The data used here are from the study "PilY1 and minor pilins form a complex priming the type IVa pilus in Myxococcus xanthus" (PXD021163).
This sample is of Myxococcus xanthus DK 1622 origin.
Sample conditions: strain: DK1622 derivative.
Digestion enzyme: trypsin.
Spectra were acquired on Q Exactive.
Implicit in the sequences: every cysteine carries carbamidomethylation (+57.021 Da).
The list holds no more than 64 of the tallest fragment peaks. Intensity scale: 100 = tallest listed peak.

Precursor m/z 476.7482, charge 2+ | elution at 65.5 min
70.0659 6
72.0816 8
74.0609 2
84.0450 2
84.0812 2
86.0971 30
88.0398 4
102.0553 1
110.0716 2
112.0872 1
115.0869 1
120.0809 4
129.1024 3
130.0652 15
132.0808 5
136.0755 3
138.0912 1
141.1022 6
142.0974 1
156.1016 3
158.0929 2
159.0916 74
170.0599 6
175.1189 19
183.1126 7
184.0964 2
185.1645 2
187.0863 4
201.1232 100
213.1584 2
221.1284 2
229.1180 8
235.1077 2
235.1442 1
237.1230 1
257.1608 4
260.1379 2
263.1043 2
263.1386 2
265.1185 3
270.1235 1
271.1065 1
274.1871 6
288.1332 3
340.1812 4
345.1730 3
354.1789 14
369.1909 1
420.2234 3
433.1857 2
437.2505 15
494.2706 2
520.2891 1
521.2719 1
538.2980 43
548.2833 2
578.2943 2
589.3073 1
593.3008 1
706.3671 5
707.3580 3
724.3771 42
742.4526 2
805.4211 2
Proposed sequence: DLWTYVR (0.99)
Mods: none; Chemical formula: C45H65N11O12; Monoisotopic mass: 951.4814 Da; Bonds covered: 5 of 6; Neutral mass: 951.482 Da
Fragment ions:
72.0816  immonium V
74.0609  immonium T
86.0971  immonium L/I
88.0398  a1
112.0872  immonium R-NH3
136.0755  immonium Y
158.0929  y1-NH3
159.0916  immonium W
175.1189  y1
201.1232  a2
229.1180  b2
235.1442  internal-YV-CO
237.1230  internal-TY-CO
257.1608  y2-NH3
260.1379  internal-WT-CO
263.1386  internal-YV
265.1185  internal-TY
270.1235  internal-WT-H2O
274.1871  y2
288.1332  internal-WT
354.1789  y5-NH3++
420.2234  y3-NH3
437.2505  y3
520.2891  y4-H2O
521.2719  y4-NH3
538.2980  y4
706.3671  y5-H2O
724.3771  y5